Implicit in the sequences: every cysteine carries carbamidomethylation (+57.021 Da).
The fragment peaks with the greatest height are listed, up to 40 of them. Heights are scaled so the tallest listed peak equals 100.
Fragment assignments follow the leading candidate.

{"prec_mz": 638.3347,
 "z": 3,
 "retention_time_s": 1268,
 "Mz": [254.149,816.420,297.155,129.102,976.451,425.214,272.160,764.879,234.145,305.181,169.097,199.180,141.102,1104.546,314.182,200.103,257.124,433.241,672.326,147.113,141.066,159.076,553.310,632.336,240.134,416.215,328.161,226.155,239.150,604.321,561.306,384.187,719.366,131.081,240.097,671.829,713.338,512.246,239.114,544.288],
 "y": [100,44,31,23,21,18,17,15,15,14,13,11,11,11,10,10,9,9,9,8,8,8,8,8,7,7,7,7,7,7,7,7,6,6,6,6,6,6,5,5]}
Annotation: {"129.102": "y1-H2O", "131.081": "a2", "141.066": "b2-H2O", "141.102": "internal PA-CO", "147.113": "y1", "159.076": "b2", "169.097": "internal PA", "200.103": "internal AQ", "234.145": "y2", "254.149": "b3-H2O", "257.124": "internal QQ", "272.160": "b3", "297.155": "internal PAQ", "305.181": "y3", "328.161": "internal AQQ", "384.187": "internal PSAQ", "416.215": "y4-NH3", "425.214": "internal PAQQ", "433.241": "y4", "512.246": "internal PSAQQ", "553.310": "internal PAQQK", "632.336": "y6", "671.829": "y12-H2O++", "672.326": "y12-NH3++", "713.338": "internal PAQQKC", "719.366": "y7", "764.879": "y14++", "816.420": "y8", "976.451": "y9", "1104.546": "y10"}
Rank 1: GTIIPAQQKCPSAQQASK (0.99)
Calculated monoisotopic mass: 1911.9836 Da
Stretches of unproven order: G1-T2, P5-Q8, A13-Q14

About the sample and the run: Recorded for this sample: run type: standard. Fragmentation mode: HCD. Sample: chemically synthesised peptides.